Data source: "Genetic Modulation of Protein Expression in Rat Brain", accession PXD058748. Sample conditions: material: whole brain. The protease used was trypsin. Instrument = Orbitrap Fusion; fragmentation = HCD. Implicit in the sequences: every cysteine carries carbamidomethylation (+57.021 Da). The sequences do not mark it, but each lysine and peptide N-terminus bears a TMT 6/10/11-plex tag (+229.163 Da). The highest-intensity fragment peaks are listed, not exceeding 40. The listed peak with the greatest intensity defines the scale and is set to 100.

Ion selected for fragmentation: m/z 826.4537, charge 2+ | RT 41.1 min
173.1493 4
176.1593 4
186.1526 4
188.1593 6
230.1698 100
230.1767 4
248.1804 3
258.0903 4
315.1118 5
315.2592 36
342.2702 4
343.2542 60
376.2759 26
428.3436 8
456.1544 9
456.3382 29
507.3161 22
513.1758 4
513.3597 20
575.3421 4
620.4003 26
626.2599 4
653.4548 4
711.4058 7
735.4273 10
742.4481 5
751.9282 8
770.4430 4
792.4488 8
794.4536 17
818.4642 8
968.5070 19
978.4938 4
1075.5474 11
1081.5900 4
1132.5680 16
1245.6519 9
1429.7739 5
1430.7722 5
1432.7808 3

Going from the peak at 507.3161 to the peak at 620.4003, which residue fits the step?
Observed 113.0842, residue mass 113.0841, matched to leucine or isoleucine (L/I).

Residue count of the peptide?
Residue count: 10.

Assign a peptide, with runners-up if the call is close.
LLGPCM(+15.99)DIMK (prob. 99%)

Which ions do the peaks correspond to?
230.1698 is intact tag | 258.0903 is PC internal | 315.1118 is GPC internal | 315.2592 is a1 | 343.2542 is b1 | 376.2759 is y1 | 428.3436 is a2 | 456.3382 is b2 | 507.3161 is y2 | 513.3597 is b3 | 620.4003 is y3 | 735.4273 is y4 | 742.4481 is a5 | 770.4430 is b5 | 794.4536 is prec-CH4SO 2+ | 818.4642 is y5-CH4SO | 968.5070 is b7-CH4SO | 978.4938 is y6-CH4SO | 1075.5474 is y7-CH4SO | 1081.5900 is b8-CH4SO | 1132.5680 is y8-CH4SO | 1245.6519 is y9-CH4SO

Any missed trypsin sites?
No, none.

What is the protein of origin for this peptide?
cAMP-dependent protein kinase type II-alpha regulatory subunit (Prkar2a, P12368), residues 367 to 376.

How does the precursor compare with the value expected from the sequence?
The theoretical value, m/z 826.4529, yields a relative error of +0.9 ppm.